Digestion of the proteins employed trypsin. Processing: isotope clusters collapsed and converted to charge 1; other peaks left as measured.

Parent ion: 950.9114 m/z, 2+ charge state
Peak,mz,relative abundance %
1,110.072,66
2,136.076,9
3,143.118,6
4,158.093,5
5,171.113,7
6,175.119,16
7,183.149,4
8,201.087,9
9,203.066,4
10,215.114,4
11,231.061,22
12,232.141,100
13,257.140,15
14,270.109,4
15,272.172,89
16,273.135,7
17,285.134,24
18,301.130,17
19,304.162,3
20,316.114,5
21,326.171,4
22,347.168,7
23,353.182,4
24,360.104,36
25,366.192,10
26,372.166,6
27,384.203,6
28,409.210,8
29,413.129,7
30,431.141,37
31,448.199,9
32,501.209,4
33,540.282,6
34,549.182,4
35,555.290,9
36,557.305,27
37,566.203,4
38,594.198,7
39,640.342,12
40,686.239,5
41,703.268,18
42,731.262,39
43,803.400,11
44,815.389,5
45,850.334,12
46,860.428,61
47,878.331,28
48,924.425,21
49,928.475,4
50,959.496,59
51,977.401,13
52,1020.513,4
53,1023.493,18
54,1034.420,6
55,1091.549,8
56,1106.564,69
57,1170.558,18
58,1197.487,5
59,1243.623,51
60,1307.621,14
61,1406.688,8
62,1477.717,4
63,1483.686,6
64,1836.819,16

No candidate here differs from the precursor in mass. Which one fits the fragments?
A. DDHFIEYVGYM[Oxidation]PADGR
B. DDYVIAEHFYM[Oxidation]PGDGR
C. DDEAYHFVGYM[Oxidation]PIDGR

Candidate C.

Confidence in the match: 99%
Ion assignments:
mz,ion
232.141,y_2
1106.564,y_10-64
110.072,imm H
860.428,y_8-64
959.496,y_9-64
1243.623,y_11-64
731.262,b_6
431.141,b_4
360.104,b_3
878.331,b_7
557.305,y_5
285.134,internal-HF
231.061,b_2
924.425,y_8
1023.493,y_9
703.268,a_6
1170.558,y_10
301.130,internal-YH
175.119,y_1
257.140,internal-HF-28
1307.621,y_11
977.401,b_8
850.334,a_7
640.342,y_6-64
803.400,y_7-64
136.076,imm Y
201.087,internal-EA
448.199,internal-YHF
1406.688,y_12-64
347.168,y_3
413.129,b_4-18
273.135,internal-YH-28
372.166,internal-AYH
1034.420,b_9
540.282,y_5-17
384.203,internal-HFV
158.093,y_1-17
316.114,internal-DEA
1197.487,b_10
203.066,a_2
326.171,internal-PID
1477.717,y_13-64
501.209,internal-EAYH
215.114,y_2-17